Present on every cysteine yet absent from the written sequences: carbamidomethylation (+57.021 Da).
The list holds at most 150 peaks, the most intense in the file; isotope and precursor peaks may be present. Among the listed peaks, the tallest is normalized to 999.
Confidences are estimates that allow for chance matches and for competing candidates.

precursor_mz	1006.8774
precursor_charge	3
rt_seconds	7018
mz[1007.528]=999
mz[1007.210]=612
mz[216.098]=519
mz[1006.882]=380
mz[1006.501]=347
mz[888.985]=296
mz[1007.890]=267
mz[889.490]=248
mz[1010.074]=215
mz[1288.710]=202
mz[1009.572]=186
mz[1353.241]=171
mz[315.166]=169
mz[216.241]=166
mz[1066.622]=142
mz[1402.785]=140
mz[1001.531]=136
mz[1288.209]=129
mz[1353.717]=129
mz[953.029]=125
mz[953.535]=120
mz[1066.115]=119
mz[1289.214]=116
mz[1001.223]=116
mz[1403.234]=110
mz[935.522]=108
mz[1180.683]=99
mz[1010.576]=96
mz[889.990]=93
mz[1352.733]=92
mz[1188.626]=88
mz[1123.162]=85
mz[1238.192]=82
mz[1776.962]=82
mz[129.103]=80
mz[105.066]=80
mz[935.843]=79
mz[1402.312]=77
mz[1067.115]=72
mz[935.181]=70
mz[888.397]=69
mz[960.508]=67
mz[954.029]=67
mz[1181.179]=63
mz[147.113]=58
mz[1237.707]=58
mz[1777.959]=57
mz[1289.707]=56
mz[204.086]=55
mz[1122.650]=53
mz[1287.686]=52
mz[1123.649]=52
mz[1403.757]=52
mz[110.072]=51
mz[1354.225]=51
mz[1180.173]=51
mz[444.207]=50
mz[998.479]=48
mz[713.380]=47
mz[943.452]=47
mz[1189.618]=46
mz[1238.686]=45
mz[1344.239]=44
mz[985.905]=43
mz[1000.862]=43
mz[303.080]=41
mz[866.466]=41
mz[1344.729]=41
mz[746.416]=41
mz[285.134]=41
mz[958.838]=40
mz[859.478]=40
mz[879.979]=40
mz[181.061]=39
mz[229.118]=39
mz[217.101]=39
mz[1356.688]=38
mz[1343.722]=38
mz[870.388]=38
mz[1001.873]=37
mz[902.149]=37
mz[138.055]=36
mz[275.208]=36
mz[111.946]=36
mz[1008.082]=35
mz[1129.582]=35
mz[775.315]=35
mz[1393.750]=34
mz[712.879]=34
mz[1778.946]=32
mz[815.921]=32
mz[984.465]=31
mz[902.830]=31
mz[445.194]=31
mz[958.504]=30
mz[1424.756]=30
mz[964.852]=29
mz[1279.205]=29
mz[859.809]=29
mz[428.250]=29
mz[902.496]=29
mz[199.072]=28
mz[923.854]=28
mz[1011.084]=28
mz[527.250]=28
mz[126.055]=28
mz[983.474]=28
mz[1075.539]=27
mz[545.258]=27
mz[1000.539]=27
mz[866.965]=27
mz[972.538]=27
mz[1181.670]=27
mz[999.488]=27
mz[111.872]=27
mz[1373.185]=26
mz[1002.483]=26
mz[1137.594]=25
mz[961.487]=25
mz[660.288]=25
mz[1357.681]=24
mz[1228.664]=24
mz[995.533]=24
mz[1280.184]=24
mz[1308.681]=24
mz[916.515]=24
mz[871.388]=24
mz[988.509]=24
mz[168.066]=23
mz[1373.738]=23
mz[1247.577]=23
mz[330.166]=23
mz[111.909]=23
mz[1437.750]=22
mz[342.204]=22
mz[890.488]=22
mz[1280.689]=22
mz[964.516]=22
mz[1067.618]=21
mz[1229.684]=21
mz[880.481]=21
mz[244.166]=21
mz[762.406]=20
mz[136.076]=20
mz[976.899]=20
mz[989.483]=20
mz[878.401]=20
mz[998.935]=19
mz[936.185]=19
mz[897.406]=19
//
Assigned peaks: [(110.072, "Imm-H"), (129.103, "y1-H2O"), (147.113, "y1"), (199.072, "b2-NH3"), (216.098, "b2"), (217.101, "b2 isotope"), (229.118, "int(VE)"), (275.208, "y2"), (315.166, "b3"), (330.166, "int(VET)"), (342.204, "int(DLI)"), (444.207, "b4"), (445.194, "int(VETD)"), (527.250, "b5-H2O"), (545.258, "b5"), (660.288, "b6"), (712.879, "y12++"), (713.380, "y12++ isotope"), (746.416, "y6"), (762.406, "y13++"), (775.315, "b7"), (866.466, "b16++"), (866.965, "b16++ isotope"), (870.388, "b8-H2O"), (871.388, "b8-H2O isotope"), (879.979, "y16-H2O++"), (880.481, "y16-H2O++ isotope"), (888.397, "b8"), (888.985, "y16++"), (889.490, "y16++ isotope"), (889.990, "y16++ 2nd isotope"), (890.488, "y16++ 3rd isotope"), (935.181, "y25+++"), (935.522, "y25+++ isotope"), (953.029, "y17++"), (953.535, "y17++ isotope"), (954.029, "y17++ 2nd isotope"), (960.508, "y8"), (972.538, "b18++"), (983.474, "b9-H2O"), (984.465, "b9-NH3"), (1006.882, "precursor+++"), (1007.210, "precursor+++ isotope"), (1009.572, "y18++"), (1010.074, "y18++ isotope"), (1010.576, "y18++ 2nd isotope"), (1011.084, "y18++ 3rd isotope"), (1066.115, "y19++"), (1066.622, "y19++ isotope"), (1067.115, "y19++ 2nd isotope"), (1067.618, "y19++ 3rd isotope"), (1075.539, "y9"), (1122.650, "y20++"), (1180.173, "y21++"), (1180.683, "y21++ isotope"), (1181.179, "y21++ 2nd isotope"), (1188.626, "y10"), (1228.664, "y22-H2O++"), (1279.205, "y23-H2O++"), (1287.686, "y11"), (1288.209, "y23++"), (1288.710, "y23++ isotope"), (1289.214, "y23++ 2nd isotope"), (1289.707, "y23++ 3rd isotope"), (1343.722, "y24-H2O++"), (1352.733, "y24++"), (1353.241, "y24++ isotope"), (1393.750, "y25-NH3++"), (1424.756, "y12"), (1776.962, "y16"), (1777.959, "y16 isotope")]
Top hit: SQVETDDLILKPGVVHVIDVDRGEEKK, almost certain
Modified residues: none; Chemical formula: C131H220N36O45; Bond coverage: 19 of 26; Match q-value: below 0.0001; From protein: Aquaporin-4 (AQP4, P55087); Location: 285-311; Neutral mass: 3017.610 Da; Order not shown by the fragments: S1-Q2, P12-V14, V20-D21, R22-E25

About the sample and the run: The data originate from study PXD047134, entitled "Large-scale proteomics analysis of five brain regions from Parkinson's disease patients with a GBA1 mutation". Sample organism: Homo sapiens. Sample conditions: material: brain tissue; clinical group: idiopathic Parkinson's disease. Proteins were digested with trypsin. The spectra come from Q Exactive HF, and fragmentation was by HCD.